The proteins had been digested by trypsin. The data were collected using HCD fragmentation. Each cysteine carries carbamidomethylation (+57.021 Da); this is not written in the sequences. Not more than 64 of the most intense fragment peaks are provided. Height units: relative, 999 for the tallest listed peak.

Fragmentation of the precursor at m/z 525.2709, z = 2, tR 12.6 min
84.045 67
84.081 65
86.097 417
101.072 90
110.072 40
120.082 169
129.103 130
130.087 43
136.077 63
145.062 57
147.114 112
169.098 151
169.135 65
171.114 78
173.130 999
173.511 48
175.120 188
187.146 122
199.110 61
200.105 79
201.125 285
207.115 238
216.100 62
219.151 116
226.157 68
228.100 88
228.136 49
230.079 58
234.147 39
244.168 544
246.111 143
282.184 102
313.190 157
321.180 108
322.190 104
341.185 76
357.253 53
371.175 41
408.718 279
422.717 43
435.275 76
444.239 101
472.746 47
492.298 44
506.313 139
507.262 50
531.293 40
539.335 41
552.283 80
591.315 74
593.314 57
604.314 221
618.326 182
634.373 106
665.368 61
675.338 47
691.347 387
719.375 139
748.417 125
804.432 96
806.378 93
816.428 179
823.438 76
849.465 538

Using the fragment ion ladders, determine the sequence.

The neutral mass is 1048.527 Da for the 2+ precursor at m/z 525.2709.

Series: y; read from: C-terminus; start: water plus a proton (19.018):
y1 147.114: +128.096 = K
y2 234.147: +87.033 = S
y3 321.180: +87.033 = S
y4 507.262: +186.082 = W
y5 604.314: +97.052 = P
y6 691.347: +87.033 = S
y7 804.432: +113.085 = L/I
MH+ exceeds the last y ion by 245.10, corresponding to a gap, perhaps M + N

For the b series, read from the N-terminus and start from a proton (1.007):
b2 145.062: +144.055 = a gap, perhaps G + S
b3 246.111: +101.049 = T

The steps fix <144.055>TLSPWSSK, where a mass stands for residues that they leave open. L is written for L/I.

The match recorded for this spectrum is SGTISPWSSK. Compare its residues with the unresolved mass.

144.055 = SG (calculated 144.053)
Total: 1048.519 Da calculated, 1048.527 Da from the precursor.

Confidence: confident, 99%
Peak annotations:
84.081  K-NH3 immonium
86.097  L/I immonium
129.103  y1-H2O
130.087  y1-NH3
145.062  b2
147.114  y1
228.100  b3-H2O
234.147  y2
246.111  b3
321.180  y3
341.185  b4-H2O
371.175  internal SPW
444.239  y8-H2O 2+
472.746  y9-H2O 2+
507.262  y4
604.314  y5
691.347  y6
804.432  y7